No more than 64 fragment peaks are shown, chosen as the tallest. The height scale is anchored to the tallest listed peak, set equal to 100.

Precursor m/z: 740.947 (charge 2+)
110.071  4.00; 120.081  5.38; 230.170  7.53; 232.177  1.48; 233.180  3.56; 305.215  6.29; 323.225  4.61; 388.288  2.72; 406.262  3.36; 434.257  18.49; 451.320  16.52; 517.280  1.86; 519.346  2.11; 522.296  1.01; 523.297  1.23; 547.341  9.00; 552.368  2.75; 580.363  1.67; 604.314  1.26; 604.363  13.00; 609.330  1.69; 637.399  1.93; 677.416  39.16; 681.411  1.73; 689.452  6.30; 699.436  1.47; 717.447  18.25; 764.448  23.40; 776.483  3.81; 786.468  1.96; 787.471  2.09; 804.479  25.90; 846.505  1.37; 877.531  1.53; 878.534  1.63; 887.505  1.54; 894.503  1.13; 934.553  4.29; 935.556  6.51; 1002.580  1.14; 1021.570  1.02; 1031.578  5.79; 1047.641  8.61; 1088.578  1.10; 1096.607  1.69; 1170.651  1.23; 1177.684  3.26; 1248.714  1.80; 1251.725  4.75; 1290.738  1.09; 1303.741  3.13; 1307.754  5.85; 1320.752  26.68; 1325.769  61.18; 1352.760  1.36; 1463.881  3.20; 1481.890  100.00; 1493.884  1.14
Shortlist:
- (+304.21)-ELGLSPEK(+304.21) (0.99)
PTMs: a TMTpro tag on the N-terminus and a TMTpro tag on K8
Elemental formula: C54[13C]14H115N11[15N]4O20
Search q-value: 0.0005
Measured neutral mass: 1479.879 Da
Order not fixed by the main ion series: none
Peak assignments:
110.071  4.00 "unassigned"; 120.081  5.38 "unassigned"; 230.170  7.53 "unassigned"; 232.177  1.48 "unassigned"; 233.180  3.56 "unassigned"; 305.215  6.29 "intact tag"; 323.225  4.61 "unassigned"; 388.288  2.72 "unassigned"; 406.262  3.36 "a1"; 434.257  18.49 "b1"; 451.320  16.52 "y1"; 517.280  1.86 "unassigned"; 519.346  2.11 "a2"; 522.296  1.01 "unassigned"; 523.297  1.23 "unassigned"; 547.341  9.00 "b2"; 552.368  2.75 "unassigned"; 580.363  1.67 "y2"; 604.314  1.26 "unassigned"; 604.363  13.00 "b3"; 609.330  1.69 "unassigned"; 637.399  1.93 "unassigned"; 677.416  39.16 "y3"; 681.411  1.73 "unassigned"; 689.452  6.30 "a4"; 699.436  1.47 "b4-H2O"; 717.447  18.25 "b4"; 764.448  23.40 "y4"; 776.483  3.81 "a5"; 786.468  1.96 "b5-H2O"; 787.471  2.09 "unassigned"; 804.479  25.90 "b5"; 846.505  1.37 "unassigned"; 877.531  1.53 "y5"; 878.534  1.63 "y5 isotope"; 887.505  1.54 "unassigned"; 894.503  1.13 "unassigned"; 934.553  4.29 "y6"; 935.556  6.51 "unassigned"; 1002.580  1.14 "unassigned"; 1021.570  1.02 "unassigned"; 1031.578  5.79 "unassigned"; 1047.641  8.61 "y7"; 1088.578  1.10 "unassigned"; 1096.607  1.69 "unassigned"; 1170.651  1.23 "unassigned"; 1177.684  3.26 "unassigned"; 1248.714  1.80 "unassigned"; 1251.725  4.75 "unassigned"; 1290.738  1.09 "unassigned"; 1303.741  3.13 "unassigned"; 1307.754  5.85 "unassigned"; 1320.752  26.68 "unassigned"; 1325.769  61.18 "unassigned"; 1352.760  1.36 "unassigned"; 1463.881  3.20 "unassigned"; 1481.890  100.00 "unassigned"; 1493.884  1.14 "unassigned"

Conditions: Source organism: Rattus norvegicus. Conditions of this sample: material: hippocampus; time: young adult (8 weeks old at start); tmt mix: ethanol gavage and water gavage rats; fraction: 1. Proteins were cut into peptides with trypsin. The data come from Q Exactive HF.